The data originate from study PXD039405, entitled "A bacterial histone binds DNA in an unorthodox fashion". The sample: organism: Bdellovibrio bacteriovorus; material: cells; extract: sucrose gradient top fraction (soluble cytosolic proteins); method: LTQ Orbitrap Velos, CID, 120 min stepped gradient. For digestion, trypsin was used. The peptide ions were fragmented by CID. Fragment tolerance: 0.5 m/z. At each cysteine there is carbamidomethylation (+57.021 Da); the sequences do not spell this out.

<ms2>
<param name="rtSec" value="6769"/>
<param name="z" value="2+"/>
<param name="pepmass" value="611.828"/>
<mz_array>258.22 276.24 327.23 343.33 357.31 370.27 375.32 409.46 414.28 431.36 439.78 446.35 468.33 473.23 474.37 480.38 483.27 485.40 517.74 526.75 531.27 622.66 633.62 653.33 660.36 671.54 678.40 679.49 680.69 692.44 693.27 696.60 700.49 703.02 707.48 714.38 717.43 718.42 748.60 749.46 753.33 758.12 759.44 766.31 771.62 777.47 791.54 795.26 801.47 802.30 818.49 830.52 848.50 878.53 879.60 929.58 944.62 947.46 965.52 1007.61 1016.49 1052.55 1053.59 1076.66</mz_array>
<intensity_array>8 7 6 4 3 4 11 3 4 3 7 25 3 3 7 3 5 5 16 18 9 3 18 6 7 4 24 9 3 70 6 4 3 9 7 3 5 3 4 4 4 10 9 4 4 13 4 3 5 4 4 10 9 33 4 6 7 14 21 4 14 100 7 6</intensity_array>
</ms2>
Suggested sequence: AVSSWFVAVEK
P(correct): 99%
Theoretical neutral mass: 1221.6394 Da | Share of listed intensity explained: 70% | Bonds covered: 9 of 10 | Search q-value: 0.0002 | Protein: Isoleucine--tRNA ligase (ileS, Q6MKX0) | Taxon: Bdellovibrio bacteriovorus
Assigned peaks: 258.22 (b3) | 276.24 (y2) | 327.23 (b4-H2O) | 357.31 (y3-H2O) | 375.32 (y3) | 439.78 (y7++) | 446.35 (y4) | 483.27 (y8++) | 526.75 (y9++) | 531.27 (b5) | 660.36 (b6-H2O) | 678.40 (b6) | 679.49 (b6 13C) | 692.44 (y6) | 693.27 (y6 13C) | 749.46 (a7) | 759.44 (b7-H2O) | 777.47 (b7) | 830.52 (b8-H2O) | 848.50 (b8) | 878.53 (y7) | 879.60 (y7 13C) | 929.58 (b9-H2O) | 947.46 (b9) | 965.52 (y8) | 1052.55 (y9) | 1053.59 (y9 13C) | 1076.66 (b10)